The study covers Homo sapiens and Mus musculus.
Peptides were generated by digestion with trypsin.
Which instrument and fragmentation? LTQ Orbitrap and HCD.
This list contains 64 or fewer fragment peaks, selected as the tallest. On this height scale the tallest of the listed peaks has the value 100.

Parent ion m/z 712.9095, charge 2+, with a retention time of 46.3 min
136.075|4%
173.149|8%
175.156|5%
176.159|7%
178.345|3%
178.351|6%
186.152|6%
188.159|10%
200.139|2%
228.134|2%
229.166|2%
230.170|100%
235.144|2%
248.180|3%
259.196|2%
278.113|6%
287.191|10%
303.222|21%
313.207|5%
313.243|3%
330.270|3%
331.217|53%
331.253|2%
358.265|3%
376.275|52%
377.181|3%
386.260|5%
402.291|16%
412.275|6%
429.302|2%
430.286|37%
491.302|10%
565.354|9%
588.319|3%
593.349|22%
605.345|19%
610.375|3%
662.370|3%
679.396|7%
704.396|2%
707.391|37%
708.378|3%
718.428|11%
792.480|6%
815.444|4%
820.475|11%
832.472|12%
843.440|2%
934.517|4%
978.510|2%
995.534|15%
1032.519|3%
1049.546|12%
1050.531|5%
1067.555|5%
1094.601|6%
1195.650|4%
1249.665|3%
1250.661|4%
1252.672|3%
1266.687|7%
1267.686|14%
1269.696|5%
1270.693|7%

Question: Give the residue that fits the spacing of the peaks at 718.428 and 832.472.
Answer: Measured gap 114.044 versus residue mass 114.043: a match to asparagine (N).

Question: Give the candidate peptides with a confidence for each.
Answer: [TMT6plex]-TVYNLNDK[TMT6plex] (confidence 99%)

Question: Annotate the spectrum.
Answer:
- 376.28: y1
- 491.30: y2
- 605.35: y3
- 718.43: y4
- 832.47: y5
- 995.53: y6
- 1094.60: y7
- 331.22: b1
- 430.29: b2
- 593.35: b3
- 707.39: b4
- 820.48: b5
- 934.52: b6
- 1049.55: b7
- 358.27: y1-H2O
- 588.32: y3-NH3
- 815.44: y5-NH3
- 978.51: y6-NH3
- 412.28: b2-H2O
- 1032.52: b7-NH3
- 303.22: a1
- 402.29: a2
- 565.35: a3
- 679.40: a4
- 792.48: a5
- 704.40: precursor-NH3++
- 200.14: internal NL-CO
- 228.13: internal NL
- 278.11: internal YN
- 377.18: internal VYN
- 136.08: imm Y
- 230.17: tag ion

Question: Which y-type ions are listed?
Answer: y1, y2, y3, y4, y5, y6 and y7.

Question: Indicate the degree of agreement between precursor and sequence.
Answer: The calculated m/z equals 712.9111; accordingly, the error equals -2.3 ppm.

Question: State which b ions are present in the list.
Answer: b1, b2, b3, b4, b5, b6 and b7.